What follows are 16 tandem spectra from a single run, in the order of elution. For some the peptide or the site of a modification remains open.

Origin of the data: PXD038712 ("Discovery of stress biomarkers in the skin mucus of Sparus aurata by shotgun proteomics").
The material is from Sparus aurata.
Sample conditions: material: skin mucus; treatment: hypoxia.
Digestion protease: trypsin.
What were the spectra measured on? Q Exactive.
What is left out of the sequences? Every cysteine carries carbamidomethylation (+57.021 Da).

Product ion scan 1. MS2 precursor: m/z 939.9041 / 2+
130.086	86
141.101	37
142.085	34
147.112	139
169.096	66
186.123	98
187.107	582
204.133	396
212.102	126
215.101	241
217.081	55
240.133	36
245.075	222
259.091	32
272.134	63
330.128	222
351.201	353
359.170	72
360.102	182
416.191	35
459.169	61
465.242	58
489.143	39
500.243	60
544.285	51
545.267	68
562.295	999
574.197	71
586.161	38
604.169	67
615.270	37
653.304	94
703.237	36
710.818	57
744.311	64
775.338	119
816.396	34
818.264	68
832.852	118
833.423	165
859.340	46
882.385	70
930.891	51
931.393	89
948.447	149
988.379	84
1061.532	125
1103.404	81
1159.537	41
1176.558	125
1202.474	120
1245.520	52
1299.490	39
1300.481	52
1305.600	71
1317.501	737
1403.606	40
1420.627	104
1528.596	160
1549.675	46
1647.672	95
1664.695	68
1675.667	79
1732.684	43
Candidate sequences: not identified

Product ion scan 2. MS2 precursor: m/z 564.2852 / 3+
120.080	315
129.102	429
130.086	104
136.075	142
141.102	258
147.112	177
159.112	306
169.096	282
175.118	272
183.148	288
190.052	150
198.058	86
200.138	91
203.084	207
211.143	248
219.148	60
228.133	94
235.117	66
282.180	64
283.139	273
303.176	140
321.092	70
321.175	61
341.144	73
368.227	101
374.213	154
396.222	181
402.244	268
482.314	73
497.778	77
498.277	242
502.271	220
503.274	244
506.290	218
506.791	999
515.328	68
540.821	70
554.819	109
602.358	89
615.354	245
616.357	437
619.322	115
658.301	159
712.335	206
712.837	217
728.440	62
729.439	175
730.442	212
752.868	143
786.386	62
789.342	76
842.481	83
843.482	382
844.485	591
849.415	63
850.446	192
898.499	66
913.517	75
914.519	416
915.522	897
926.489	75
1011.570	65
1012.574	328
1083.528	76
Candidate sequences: no reliable match

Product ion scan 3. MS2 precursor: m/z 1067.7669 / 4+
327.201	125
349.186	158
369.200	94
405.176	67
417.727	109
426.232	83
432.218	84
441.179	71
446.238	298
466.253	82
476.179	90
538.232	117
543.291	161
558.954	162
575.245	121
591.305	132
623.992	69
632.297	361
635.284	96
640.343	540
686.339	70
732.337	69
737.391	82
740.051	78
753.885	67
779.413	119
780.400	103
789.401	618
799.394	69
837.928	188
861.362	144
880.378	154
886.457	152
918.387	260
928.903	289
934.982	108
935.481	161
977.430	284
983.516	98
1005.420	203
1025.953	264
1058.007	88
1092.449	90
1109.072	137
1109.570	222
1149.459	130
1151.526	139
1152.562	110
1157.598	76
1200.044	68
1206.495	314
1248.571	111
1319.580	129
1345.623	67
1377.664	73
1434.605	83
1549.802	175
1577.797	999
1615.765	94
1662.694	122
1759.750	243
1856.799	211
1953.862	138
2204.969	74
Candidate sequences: unidentified

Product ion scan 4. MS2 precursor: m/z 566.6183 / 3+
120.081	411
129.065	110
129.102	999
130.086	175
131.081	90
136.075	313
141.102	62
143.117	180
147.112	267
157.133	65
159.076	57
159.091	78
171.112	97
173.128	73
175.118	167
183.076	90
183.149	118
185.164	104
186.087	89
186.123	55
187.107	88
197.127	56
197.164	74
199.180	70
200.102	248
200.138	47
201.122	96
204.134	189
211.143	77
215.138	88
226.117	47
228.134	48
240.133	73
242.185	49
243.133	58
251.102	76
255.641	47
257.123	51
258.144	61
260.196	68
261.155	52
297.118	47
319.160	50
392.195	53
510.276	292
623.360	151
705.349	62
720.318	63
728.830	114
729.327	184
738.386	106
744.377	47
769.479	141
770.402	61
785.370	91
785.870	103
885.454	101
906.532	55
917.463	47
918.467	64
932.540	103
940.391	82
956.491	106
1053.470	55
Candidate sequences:
- KLWGDRYFDQANGK (80%)
- something else (20%)
Assignments: 147.11 (y1 +K) | 204.13 (y2 +G) | 728.83 (y12++) | 785.37 (y13++ +L) | 242.19 (b2 +KL) | 129.10 (y1-H2O) | 130.09 (y1-NH3) | 186.12 (y2-H2O) | 187.11 (y2-NH3) | 720.32 (y12-NH3++) | 120.08 (imm(F)) | 136.08 (imm(Y)) | 159.09 (imm(W)) | 729.33 (y12++ isotope) | 785.87 (y13++ isotope)
Looks chimeric with: AGQQGLSVAFDLPTHR (3+, m/z 566.30): 129.07 (b2) | 175.12 (y1) | 257.12 (b3) | 510.28 (y4) | 623.36 (y5) | 738.39 (y6) | 885.45 (y7) | 956.49 (y8)

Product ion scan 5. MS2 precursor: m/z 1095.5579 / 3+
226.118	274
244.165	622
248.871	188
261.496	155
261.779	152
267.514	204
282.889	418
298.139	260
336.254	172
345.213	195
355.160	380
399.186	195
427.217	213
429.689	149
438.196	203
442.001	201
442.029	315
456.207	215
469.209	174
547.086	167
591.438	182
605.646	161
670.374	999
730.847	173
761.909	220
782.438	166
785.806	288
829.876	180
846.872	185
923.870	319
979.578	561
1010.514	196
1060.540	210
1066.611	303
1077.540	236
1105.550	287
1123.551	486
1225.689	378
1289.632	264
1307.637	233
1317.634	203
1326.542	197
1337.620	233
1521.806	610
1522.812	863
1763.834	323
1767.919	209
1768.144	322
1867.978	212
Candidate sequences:
- ESIKPTPSPADPSPEQTPAETGSPVIPDLTPK with an M+1 precursor (90%)
Modified residues: none
Chemical formula: C144H231N35O52
Matched intensity: 48%
Bonds covered: 8 of 31
Order taken from the database: E1-D11, P12-S13, P14-T17, P18-G22, P24-I26, P27-L29, P31-K32
Assignments: 244.17 (y2 +PK) | 345.21 (y3 +T) | 670.37 (y6 +PDL) | 979.58 (y9 +PVI) | 1066.61 (y10 +S) | 1521.81 (y15) | 1123.55 (b11) | 1307.64 (b13 +PS) | 1105.55 (b11-H2O) | 1289.63 (b13-H2O) | 298.14 (internal PAE) | 355.16 (internal PEQ) | 399.19 (internal TPAE) | 427.22 (internal PDLT) | 456.21 (internal PEQT) | 1522.81 (y15 isotope)

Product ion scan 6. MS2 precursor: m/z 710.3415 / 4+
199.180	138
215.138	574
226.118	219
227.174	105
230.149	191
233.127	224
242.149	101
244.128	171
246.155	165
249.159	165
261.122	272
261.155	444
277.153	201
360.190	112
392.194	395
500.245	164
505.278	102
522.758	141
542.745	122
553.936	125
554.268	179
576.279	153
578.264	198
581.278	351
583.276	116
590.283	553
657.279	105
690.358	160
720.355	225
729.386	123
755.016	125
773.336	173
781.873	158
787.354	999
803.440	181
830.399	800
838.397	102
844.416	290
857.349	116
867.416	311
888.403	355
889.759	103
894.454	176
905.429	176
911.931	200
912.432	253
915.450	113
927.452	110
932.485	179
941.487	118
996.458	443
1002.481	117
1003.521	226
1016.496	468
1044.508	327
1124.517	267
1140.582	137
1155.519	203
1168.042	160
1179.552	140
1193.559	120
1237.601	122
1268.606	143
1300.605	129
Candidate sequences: no reliable match

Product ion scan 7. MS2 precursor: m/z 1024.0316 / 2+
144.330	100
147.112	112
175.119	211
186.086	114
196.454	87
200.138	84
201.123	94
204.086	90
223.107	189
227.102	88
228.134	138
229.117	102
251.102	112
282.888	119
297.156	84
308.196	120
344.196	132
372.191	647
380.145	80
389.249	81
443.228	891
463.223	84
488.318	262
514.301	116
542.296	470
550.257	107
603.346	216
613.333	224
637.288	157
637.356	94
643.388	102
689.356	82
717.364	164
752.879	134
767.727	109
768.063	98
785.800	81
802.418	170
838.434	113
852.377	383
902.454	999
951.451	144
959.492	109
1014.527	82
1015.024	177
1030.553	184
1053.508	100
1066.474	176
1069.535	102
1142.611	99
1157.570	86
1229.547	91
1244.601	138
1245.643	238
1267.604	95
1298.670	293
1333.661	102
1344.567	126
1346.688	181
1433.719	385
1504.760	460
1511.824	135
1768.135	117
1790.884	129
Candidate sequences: unknown

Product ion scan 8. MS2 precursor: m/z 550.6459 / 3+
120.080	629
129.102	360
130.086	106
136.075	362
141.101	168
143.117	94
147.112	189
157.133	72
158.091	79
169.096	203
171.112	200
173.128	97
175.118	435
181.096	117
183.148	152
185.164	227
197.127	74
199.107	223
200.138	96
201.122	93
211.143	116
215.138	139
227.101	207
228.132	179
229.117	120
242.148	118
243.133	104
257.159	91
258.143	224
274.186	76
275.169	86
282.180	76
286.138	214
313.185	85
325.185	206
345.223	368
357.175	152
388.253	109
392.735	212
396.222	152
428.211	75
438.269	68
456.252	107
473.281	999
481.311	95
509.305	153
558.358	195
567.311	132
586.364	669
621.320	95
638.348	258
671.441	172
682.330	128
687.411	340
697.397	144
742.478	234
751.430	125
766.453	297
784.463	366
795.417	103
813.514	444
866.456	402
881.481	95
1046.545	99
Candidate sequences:
- KKGNVQAGISASAPPPK (45%)
- GIKQHYFKPYIQK (10%)
- something else (45%)
More than one sequence is compatible with the scan.
Assignments, assuming the first: 147.11 (y1 +K) | 171.11 (y3++ +PP) | 438.27 (y4 +P) | 509.31 (y5 +A) | 129.10 (b2++ +KK) | 130.09 (y1-NH3) | 325.19 (y7-H2O++)
Looks chimeric with: DGIAALGLLQK (2+, m/z 549.83): 275.17 (y2) | 286.14 (b3) | 357.18 (b4) | 388.25 (y3) | 428.21 (b5) | 558.36 (y5) | 671.44 (y6) | 742.48 (y7) | 813.51 (y8)

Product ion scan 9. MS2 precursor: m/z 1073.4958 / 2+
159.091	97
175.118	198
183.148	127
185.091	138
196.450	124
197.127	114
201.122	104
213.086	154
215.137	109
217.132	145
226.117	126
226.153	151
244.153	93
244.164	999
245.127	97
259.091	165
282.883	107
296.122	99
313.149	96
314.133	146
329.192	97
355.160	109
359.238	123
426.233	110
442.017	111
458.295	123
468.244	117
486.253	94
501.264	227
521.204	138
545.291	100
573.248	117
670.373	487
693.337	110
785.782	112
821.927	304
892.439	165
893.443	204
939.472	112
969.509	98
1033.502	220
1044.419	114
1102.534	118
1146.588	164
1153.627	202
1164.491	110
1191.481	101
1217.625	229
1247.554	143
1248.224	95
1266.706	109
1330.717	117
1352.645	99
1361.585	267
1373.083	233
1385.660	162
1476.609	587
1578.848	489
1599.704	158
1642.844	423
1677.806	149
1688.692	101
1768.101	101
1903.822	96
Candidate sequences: unknown

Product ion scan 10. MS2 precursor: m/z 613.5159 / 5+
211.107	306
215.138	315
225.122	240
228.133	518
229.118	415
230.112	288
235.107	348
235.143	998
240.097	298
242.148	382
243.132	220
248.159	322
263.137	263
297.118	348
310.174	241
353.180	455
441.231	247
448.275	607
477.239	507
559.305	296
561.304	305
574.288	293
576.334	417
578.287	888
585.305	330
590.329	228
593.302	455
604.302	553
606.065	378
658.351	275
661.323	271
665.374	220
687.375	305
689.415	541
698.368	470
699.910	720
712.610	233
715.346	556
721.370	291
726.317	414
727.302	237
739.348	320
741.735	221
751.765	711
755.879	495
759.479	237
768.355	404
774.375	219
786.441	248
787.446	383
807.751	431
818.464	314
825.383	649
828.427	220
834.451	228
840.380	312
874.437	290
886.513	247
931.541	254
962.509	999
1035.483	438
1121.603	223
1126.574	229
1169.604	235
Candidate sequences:
- VTQGQEPPHLM(ox)SLFQGKPMIIHTGGTSR (80%)
- VTQGQEPPHLMSLFQGKPM(ox)IIHTGGTSR (10%)
Too few site-determining ions to place the modification firmly.
Protein match: Scinderin like b (scinlb, A0A671XT38)
Residues: 523-550
Protein's organism: Sparus aurata
Assignments, assuming the first: 477.24 (y5) | 578.29 (y6 +T) | 715.35 (y7 +H) | 828.43 (y8 +I) | 1169.60 (y11 +PMI) | 585.31 (y11++) | 807.75 (y22+++)
Looks chimeric with: VYGALMWSLGK (2+, m/z 612.83): 263.14 (b2) | 590.33 (y5) | 721.37 (y6) | 834.45 (y7) | 962.51 (y9)

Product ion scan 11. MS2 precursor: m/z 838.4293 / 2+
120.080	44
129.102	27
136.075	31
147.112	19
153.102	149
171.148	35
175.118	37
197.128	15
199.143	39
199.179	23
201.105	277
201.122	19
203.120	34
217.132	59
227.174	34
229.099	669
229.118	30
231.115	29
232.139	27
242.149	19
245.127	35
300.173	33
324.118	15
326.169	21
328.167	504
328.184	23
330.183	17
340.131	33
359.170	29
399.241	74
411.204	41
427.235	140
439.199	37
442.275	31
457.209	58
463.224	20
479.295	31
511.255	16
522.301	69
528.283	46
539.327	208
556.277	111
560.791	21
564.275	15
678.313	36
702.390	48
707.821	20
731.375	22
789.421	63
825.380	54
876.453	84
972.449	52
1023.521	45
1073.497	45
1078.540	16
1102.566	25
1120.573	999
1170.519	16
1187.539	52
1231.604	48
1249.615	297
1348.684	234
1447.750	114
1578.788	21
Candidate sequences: unassigned
Some peaks fit a peptide that may have been co-isolated: EDPFNTFFNTGSSGR (2+, m/z 838.37): 175.12 (y1) | 232.14 (y2) | 463.22 (y5) | 564.28 (y6) | 678.31 (y7) | 825.38 (y8) | 972.45 (y9) | 1073.50 (y10) | 1187.54 (y11)

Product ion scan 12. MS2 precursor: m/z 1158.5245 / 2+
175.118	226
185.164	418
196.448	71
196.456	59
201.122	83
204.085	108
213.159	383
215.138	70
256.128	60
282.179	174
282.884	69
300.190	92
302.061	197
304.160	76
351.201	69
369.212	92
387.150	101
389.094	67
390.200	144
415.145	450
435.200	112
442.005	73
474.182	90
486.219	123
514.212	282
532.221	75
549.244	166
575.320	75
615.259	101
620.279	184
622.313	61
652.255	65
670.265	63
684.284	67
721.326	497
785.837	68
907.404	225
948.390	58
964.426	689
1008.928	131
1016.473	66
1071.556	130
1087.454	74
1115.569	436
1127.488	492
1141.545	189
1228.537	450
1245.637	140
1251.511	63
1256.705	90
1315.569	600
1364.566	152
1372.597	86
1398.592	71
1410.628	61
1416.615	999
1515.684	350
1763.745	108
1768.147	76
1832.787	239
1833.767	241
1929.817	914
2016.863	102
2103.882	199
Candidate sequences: no peptide assigned

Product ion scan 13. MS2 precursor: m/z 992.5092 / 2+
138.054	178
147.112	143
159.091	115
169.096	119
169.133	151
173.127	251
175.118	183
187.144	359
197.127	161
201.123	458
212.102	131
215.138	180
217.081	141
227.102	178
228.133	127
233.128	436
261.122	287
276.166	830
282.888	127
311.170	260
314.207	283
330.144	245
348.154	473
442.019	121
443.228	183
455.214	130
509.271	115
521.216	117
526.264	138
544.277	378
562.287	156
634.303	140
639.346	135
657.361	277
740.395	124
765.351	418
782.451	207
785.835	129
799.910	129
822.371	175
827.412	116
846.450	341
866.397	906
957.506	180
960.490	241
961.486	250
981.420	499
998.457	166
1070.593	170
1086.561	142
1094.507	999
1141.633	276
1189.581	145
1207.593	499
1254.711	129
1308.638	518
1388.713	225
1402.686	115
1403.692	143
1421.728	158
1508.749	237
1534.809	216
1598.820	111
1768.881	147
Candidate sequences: unknown

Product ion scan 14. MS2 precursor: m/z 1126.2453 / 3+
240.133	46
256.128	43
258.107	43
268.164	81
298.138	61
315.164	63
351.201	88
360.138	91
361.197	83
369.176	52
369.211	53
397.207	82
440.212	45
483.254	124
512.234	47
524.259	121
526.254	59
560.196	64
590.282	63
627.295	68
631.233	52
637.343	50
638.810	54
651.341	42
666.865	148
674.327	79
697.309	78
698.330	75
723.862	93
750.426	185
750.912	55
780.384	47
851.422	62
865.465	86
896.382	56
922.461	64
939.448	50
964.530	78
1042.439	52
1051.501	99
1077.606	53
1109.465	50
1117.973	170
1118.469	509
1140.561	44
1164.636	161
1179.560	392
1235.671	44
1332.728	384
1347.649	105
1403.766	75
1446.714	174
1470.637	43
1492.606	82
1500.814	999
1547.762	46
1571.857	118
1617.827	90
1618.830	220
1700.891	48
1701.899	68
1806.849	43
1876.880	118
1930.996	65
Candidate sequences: unknown

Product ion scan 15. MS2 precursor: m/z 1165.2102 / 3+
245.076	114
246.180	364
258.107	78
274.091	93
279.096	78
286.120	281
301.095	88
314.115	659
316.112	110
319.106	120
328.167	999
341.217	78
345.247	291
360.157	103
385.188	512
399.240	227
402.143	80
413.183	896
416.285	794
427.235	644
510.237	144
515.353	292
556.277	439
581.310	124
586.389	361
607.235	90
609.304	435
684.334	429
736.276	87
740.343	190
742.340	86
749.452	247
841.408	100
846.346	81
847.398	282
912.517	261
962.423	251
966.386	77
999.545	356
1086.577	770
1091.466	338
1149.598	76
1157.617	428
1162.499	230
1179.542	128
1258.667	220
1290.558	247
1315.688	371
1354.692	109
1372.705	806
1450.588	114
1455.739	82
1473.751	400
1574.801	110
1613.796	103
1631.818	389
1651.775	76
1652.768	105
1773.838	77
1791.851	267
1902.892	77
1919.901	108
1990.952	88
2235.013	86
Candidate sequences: no reliable match

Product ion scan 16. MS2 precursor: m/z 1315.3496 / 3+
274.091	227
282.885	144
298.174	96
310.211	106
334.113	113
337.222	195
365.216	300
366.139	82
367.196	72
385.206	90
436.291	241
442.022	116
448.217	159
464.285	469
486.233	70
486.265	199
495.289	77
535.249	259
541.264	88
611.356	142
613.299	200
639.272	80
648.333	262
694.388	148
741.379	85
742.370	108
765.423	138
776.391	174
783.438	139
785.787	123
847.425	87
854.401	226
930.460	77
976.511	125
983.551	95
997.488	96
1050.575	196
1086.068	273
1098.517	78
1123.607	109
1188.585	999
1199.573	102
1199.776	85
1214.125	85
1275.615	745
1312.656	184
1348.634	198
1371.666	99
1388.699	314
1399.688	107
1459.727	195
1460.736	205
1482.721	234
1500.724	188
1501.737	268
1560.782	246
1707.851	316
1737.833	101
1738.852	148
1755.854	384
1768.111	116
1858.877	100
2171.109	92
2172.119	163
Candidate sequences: no confident match